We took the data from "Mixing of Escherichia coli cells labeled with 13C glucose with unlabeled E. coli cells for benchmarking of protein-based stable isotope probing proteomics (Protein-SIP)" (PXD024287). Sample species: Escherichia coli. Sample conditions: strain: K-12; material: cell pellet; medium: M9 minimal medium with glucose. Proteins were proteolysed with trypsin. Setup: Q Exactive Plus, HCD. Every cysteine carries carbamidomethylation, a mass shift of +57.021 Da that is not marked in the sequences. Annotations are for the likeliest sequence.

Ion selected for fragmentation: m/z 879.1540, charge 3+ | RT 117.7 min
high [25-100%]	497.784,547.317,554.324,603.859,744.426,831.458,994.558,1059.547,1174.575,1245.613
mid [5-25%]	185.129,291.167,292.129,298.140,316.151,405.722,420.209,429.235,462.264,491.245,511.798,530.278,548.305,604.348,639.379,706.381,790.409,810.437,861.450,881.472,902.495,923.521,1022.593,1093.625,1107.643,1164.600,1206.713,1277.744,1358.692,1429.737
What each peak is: y10 (1059.547), y11 (1174.575), y12 (1245.613), b11(2+) (603.859), b9 (994.558), b9(2+) (497.784), b10(2+) (554.324), y5 (491.245), b12 (1277.744), b2 (185.129), y3 (291.167), b18(2+) (923.521), b10 (1107.643), y7 (790.409), y10(2+) (530.278), y13 (1358.692), b12(2+) (639.379), y14 (1429.737), b11 (1206.713), y8 (861.450), b8 (881.472), y4 (420.209)
ID: ALPDDKLQLIVAIADPTAWIAEGSK
Est. probability: 90%
Other contenders: none in contention
Modifications: none
Chemical formula: C120H195N29O37
Mass error: +5.0 ppm
Matched intensity: 64%
Protein match: Exoribonuclease 2 (rnb, Q8X7D6)
Residues: 216-240
Organism: Escherichia coli
Order taken from the database: A1-L2, P3-Q8, P16-T17, W19-I20, G23-K25
Likely co-fragmented peptide: DTVLVENTPIDYLDFASPVSGLGSK (3+, m/z 879.78): b3 (316.151), b4 (429.235), y6 (548.305), y8 (744.426), y9 (831.458), y10 (902.495)